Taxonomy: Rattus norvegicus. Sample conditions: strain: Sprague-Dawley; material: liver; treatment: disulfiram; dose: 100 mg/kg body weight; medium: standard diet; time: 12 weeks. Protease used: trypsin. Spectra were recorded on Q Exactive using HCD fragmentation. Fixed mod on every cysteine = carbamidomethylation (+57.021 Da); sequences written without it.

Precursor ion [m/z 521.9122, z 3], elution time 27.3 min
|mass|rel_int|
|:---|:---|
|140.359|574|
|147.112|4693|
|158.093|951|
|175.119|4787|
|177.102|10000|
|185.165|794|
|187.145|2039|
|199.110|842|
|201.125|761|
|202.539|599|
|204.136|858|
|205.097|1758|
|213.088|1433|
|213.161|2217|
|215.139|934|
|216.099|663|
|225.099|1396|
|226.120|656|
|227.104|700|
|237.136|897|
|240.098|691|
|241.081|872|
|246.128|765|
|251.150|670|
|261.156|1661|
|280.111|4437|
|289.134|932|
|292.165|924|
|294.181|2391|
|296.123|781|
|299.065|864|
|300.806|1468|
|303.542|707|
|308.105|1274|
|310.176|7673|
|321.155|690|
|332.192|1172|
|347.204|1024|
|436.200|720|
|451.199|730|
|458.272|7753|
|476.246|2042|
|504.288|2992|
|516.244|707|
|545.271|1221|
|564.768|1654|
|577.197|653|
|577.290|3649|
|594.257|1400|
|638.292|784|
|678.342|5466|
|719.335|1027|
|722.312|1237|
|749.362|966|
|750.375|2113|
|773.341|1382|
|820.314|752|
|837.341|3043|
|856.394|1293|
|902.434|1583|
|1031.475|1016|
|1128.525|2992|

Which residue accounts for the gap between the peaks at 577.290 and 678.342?
Measured gap 101.052 versus residue mass 101.048: a match to threonine (T).

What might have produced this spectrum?
KCFPESHTTEATR
Match confidence: 99%

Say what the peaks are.
158.093 (y1-NH3); 175.119 (y1); 289.134 (b2); 347.204 (y3); 436.200 (b3); 476.246 (y4); 516.244 (y9(2+)); 564.768 (y10(2+)); 577.290 (y5); 678.342 (y6); 902.434 (y8); 1031.475 (y9); 1128.525 (y10)